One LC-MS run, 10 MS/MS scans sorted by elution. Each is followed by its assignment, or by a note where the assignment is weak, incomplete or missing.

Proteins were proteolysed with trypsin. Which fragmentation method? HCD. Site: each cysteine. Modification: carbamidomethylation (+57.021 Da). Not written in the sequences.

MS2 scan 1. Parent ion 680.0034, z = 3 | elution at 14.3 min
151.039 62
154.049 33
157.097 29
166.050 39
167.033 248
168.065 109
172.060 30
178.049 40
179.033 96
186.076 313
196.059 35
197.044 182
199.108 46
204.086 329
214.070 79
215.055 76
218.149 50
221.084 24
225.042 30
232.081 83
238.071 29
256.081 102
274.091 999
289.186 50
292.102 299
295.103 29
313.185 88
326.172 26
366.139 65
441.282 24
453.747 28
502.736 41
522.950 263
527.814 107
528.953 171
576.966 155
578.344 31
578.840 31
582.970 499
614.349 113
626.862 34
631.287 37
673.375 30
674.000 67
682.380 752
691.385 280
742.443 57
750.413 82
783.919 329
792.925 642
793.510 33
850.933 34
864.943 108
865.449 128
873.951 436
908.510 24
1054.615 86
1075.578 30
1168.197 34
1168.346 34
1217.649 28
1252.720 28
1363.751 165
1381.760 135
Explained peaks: 218.15 -> y2 | 289.19 -> y3 | 614.35 -> y6 | 742.44 -> y7 | 1054.62 -> y10 | 527.81 -> y10++ | 578.34 -> y11++ | 1252.72 -> y12 | 626.86 -> y12++ | 750.41 -> b7-H2O | 1075.58 -> b10-H2O | 1217.65 -> b12-H2O | 199.11 -> a2 | 168.07 -> HexNAc-2H2O | 186.08 -> HexNAc-H2O | 204.09 -> HexNAc | 274.09 -> NeuAc-H2O | 292.10 -> NeuAc | 366.14 -> HexHexNAc | 528.95 -> Y1+++ | 691.39 -> Y0++ | 792.93 -> Y1++ | 1381.76 -> Y0 | 313.19 -> internal PSK | 326.17 -> internal PVE | 441.28 -> internal PSKK
Peptide call: EPTPSKKPVEAAK with O-linked sugar of composition HexNAc1Hex1NeuAc1 (+656.228 Da) (unlocalised)
Reliability: 90%
Competing matches: none found

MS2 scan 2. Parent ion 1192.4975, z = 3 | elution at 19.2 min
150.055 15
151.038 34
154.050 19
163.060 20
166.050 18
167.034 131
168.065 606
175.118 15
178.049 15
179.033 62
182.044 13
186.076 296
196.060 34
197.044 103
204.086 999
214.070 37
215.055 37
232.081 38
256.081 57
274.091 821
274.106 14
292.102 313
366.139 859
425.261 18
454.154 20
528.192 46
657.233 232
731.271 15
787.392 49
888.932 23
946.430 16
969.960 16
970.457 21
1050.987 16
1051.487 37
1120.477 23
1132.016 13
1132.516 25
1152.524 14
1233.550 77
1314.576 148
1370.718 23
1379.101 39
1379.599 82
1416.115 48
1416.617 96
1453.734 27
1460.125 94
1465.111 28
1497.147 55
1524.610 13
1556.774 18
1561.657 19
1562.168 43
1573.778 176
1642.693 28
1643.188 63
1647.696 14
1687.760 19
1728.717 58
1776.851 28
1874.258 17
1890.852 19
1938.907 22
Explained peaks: no assignments
Peptide call: unidentified

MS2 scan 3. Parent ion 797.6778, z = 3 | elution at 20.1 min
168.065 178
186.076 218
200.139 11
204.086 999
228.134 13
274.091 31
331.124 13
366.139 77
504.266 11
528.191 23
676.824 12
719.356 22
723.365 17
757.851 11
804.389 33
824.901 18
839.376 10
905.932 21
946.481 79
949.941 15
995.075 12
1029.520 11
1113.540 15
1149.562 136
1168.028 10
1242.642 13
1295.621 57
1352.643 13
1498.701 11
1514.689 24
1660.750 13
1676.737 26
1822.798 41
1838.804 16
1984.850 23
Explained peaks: 504.27 -> y4 | 719.36 -> y6 | 228.13 -> b2 | 200.14 -> a2 | 168.07 -> HexNAc-2H2O | 186.08 -> HexNAc-H2O | 204.09 -> HexNAc | 366.14 -> HexHexNAc | 528.19 -> Hex2HexNAc | 676.82 -> Y2++ | 757.85 -> Y3++ | 946.48 -> Y0 | 1149.56 -> Y1 | 1295.62 -> Y1+Fuc | 1352.64 -> Y2 | 1498.70 -> Y2+Fuc | 1514.69 -> Y3 | 1676.74 -> Y4 | 1838.80 -> Y5 | 331.12 -> internal SQD
Peptide call: N(HexNAc4Hex3Fuc1)ISQDLEK
Reliability: 90%
Competing matches: none found
Elemental formula: C95H159N15O55
Mass error: +0.4 ppm

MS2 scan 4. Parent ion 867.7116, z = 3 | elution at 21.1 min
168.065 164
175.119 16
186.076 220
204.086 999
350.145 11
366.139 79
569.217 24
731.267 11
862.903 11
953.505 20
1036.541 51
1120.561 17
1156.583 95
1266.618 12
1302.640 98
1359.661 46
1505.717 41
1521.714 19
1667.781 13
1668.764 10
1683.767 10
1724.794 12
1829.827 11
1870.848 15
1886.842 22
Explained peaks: no assignments
Peptide call: none found

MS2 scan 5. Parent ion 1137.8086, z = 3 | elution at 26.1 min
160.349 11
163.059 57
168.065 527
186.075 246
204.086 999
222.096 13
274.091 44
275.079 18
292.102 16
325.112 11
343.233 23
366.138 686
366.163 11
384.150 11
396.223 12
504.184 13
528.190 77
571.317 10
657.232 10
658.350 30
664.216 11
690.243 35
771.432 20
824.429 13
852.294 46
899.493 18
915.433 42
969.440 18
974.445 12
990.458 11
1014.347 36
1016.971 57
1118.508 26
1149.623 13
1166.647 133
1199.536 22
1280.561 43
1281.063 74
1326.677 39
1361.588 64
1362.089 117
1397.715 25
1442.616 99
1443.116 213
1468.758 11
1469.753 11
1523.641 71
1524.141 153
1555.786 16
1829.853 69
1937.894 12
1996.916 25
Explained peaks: 343.23 -> y3 | 571.32 -> y5 | 658.35 -> y6 | 771.43 -> y7 | 899.49 -> y8 | 1166.65 -> y11 | 1326.68 -> y12 | 1397.72 -> y13 | 1468.76 -> y14 | 1555.79 -> y15 | 275.08 -> b2 | 504.18 -> b5 | 664.22 -> b6 | 1149.62 -> y11-NH3 | 168.07 -> HexNAc-2H2O | 186.08 -> HexNAc-H2O | 204.09 -> HexNAc | 366.14 -> HexHexNAc | 528.19 -> Hex2HexNAc | 915.43 -> Y0++ | 1016.97 -> Y1++ | 1118.51 -> Y2++ | 1199.54 -> Y3++ | 1280.56 -> Y4++ | 1361.59 -> Y5++ | 1829.85 -> Y0 | 396.22 -> internal PGLQ | 1281.06 -> Y4++ iso1 | 1362.09 -> Y5++ iso1 | 1469.75 -> y14 iso1
Peptide call: NCSAACPGLQLSNNPVK plus an N-glycan near 1582 Da; its composition is open
Reliability: 90%
Competing matches: none found

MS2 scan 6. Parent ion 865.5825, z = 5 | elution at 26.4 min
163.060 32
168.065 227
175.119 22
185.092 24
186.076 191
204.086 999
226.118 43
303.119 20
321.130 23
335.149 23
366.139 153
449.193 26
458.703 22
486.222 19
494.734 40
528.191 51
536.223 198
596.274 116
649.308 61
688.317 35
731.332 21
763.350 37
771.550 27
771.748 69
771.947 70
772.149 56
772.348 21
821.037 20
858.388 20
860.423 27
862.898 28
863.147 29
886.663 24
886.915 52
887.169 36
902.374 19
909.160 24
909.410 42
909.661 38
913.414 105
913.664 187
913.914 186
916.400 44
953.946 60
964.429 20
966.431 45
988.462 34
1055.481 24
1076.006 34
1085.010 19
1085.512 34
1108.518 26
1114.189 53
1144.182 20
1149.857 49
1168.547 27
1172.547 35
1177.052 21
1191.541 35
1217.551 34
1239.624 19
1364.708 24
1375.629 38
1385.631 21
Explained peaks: no assignments
Peptide call: no peptide assigned

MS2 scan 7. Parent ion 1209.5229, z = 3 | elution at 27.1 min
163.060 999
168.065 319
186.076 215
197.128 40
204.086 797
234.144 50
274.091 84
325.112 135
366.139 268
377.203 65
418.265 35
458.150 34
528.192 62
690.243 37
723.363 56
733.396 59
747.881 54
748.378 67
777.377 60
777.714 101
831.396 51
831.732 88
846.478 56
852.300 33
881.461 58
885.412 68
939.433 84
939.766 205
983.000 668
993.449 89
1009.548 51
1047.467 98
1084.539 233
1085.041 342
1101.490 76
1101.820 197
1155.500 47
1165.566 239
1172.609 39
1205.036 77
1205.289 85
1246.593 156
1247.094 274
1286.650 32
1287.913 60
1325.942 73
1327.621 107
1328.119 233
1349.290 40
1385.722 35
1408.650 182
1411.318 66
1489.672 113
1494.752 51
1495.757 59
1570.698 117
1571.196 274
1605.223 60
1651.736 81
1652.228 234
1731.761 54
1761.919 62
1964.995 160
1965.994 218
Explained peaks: 377.20 -> y3 | 197.13 -> b2 | 733.40 -> b7 | 846.48 -> b8 | 1009.55 -> b9 | 1172.61 -> b10 | 1286.65 -> b11 | 1385.72 -> b12 | 168.07 -> HexNAc-2H2O | 186.08 -> HexNAc-H2O | 204.09 -> HexNAc | 366.14 -> HexHexNAc | 528.19 -> Hex2HexNAc | 723.36 -> Y2+++ | 777.38 -> Y3+++ | 831.40 -> Y4+++ | 881.46 -> Y0++ | 885.41 -> Y5+++ | 983.00 -> Y1++ | 1084.54 -> Y2++ | 1165.57 -> Y3++ | 1246.59 -> Y4++ | 1327.62 -> Y5++ | 1761.92 -> Y0 | 1965.00 -> Y1 | 777.71 -> Y3+++ iso1 | 831.73 -> Y4+++ iso1 | 1085.04 -> Y2++ iso1 | 1247.09 -> Y4++ iso1 | 1328.12 -> Y5++ iso1 | 1965.99 -> Y1 iso1
Peptide call: VPLQSAHLYYNVTEK with an N-glycan of about 1865 Da, composition not settled
Reliability: 90%
Competing matches: none found

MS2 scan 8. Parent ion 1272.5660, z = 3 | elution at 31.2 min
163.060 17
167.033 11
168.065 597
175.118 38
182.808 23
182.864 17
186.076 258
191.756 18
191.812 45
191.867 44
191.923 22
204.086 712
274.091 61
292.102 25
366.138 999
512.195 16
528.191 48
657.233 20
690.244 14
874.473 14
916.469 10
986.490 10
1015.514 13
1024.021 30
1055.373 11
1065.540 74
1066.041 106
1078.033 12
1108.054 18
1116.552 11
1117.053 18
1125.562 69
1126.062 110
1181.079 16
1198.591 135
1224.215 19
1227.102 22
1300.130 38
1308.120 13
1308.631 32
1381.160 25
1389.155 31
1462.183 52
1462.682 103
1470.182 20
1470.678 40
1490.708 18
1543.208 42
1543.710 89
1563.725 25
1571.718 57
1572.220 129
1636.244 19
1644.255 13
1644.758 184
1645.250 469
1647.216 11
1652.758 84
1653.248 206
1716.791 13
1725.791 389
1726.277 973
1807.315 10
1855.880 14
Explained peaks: no assignments
Peptide call: none found

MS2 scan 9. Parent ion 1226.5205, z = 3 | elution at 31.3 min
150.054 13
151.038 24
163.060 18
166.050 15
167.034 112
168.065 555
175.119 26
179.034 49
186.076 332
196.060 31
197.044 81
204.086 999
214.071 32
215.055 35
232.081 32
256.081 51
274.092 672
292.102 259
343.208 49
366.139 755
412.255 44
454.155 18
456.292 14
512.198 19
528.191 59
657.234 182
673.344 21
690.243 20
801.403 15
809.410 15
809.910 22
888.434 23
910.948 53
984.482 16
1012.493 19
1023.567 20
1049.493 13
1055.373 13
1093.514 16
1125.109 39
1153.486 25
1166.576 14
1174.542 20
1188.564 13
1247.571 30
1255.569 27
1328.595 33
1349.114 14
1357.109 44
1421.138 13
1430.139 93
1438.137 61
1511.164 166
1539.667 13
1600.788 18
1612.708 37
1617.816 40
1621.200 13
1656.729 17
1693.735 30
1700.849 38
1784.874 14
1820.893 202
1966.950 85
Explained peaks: 175.12 -> y1 | 343.21 -> y3 | 456.29 -> y4 | 673.34 -> y6 | 801.40 -> y7 | 888.43 -> y8 | 984.48 -> b10-H2O | 168.07 -> HexNAc-2H2O | 186.08 -> HexNAc-H2O | 204.09 -> HexNAc | 274.09 -> NeuAc-H2O | 292.10 -> NeuAc | 366.14 -> HexHexNAc | 512.20 -> HexHexNAcFuc | 528.19 -> Hex2HexNAc | 657.23 -> HexHexNAcNeuAc | 809.41 -> Y0++ | 910.95 -> Y1++ | 1012.49 -> Y2++ | 1093.51 -> Y3++ | 1174.54 -> Y4++ | 1255.57 -> Y5++ | 1617.82 -> Y0 | 1820.89 -> Y1 | 1966.95 -> Y1+Fuc | 809.91 -> Y0++ iso1
Peptide call: LGFLGN(HexNAc4Hex5Fuc1NeuAc1)QSQGCLPAR
Reliability: 90%
Competing matches: none found
Elemental formula: C148H241N27O78S
Mass error: -1.2 ppm

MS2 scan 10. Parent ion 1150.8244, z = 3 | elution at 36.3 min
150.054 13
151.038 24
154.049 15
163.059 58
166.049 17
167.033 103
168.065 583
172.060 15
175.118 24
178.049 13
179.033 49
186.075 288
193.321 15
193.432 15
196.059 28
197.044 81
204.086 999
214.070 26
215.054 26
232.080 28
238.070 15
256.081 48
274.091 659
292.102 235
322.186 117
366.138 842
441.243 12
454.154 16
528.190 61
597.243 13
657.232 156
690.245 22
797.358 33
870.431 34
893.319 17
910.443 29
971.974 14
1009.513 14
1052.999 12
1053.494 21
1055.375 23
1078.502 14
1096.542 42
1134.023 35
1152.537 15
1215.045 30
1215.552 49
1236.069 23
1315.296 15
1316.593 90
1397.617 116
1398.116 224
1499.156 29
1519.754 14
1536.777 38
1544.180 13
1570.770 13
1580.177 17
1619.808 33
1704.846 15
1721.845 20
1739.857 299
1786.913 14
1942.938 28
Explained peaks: 175.12 -> y1 | 322.19 -> y2 | 597.24 -> y4 | 797.36 -> y6 | 910.44 -> y7 | 1009.51 -> y8 | 1096.54 -> y9 | 441.24 -> b4 | 168.07 -> HexNAc-2H2O | 186.08 -> HexNAc-H2O | 204.09 -> HexNAc | 274.09 -> NeuAc-H2O | 292.10 -> NeuAc | 366.14 -> HexHexNAc | 528.19 -> Hex2HexNAc | 657.23 -> HexHexNAcNeuAc | 870.43 -> Y1++ | 971.97 -> Y2++ | 1053.00 -> Y3++ | 1134.02 -> Y4++ | 1215.05 -> Y5++ | 1536.78 -> Y0 | 1739.86 -> Y1 | 1942.94 -> Y2 | 1053.49 -> Y3++ iso1 | 1215.55 -> Y5++ iso1
Peptide call: VQN(HexNAc4Hex5NeuAc1)VSVLSICDFR
Reliability: 90%
Competing matches: none found
Elemental formula: C139H228N24O74S
Mass error: -0.7 ppm